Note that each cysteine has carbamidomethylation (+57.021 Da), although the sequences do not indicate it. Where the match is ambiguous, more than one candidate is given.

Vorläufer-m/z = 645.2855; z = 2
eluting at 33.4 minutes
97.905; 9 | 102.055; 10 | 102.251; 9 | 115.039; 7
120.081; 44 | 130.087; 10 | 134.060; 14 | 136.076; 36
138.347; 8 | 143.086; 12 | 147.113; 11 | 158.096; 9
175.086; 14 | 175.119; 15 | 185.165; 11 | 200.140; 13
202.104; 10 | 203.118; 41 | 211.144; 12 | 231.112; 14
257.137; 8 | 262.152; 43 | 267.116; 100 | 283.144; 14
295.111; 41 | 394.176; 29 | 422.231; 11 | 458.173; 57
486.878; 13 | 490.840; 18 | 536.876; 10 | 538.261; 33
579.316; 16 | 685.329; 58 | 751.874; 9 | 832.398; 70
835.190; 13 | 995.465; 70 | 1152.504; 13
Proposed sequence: M[Oxidation]FYFFFESR 99%
Mods: oxidation on M1 | Chemical formula: C64H80N12O15S | Theoretical neutral mass: 1288.5587 Da | Precursor mass error: -1.7 ppm | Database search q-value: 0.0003 | Neutral mass: 1288.556 Da | Residues whose order the peaks leave open: M1-F2, F6-E7
Peak identities:
102.055: immonium E
120.081: immonium F
136.076: immonium Y
175.119: y1
231.112: b2-64
262.152: y2
267.116: a2
295.111: b2
394.176: b3-64
458.173: b3
538.261: y4
685.329: y5
832.398: y6
995.465: y7

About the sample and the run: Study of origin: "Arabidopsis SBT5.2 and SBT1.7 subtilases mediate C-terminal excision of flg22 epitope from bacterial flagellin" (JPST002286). Sample conditions: organism: Arabidopsis thaliana; strain: Columbia; material: native 2D gel piece of submerged culture medium; genotype: wild type; medium: B5 liquid medium with 1% sucrose; extract: in-gel Lys-C/trypsin digest. The digesting enzyme was trypsin. Recorded with HCD fragmentation (instrument: Q Exactive).